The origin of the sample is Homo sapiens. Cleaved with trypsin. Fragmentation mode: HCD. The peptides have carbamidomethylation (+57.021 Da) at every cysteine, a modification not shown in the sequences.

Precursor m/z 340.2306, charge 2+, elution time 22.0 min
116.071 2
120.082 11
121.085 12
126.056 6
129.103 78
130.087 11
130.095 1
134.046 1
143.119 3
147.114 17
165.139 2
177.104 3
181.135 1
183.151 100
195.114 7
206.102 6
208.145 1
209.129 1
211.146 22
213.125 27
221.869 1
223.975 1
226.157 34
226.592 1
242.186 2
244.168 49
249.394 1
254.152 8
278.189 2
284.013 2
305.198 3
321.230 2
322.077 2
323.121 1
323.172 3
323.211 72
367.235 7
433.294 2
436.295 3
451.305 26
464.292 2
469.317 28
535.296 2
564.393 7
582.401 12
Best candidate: PIKPPK
Estimated confidence: 90%
Runners-up: none found
PTMs: none
Formula: C33H58N8O7
Theoretical neutral mass: 678.4428 Da
Precursor mass error: +5.6 ppm
Matched intensity: 79%
Neutral mass: 678.447 Da
Annotation: 147.114 is y1, 244.168 is y2, 469.317 is y4, 582.401 is y5, 211.146 is b2, 436.295 is b4, 129.103 is y1-H2O, 130.087 is y1-NH3, 226.157 is y2-H2O, 323.211 is y3-H2O, 451.305 is y4-H2O, 321.230 is b3-H2O, 183.151 is a2, 195.114 is internal-PP, 242.186 is internal-IK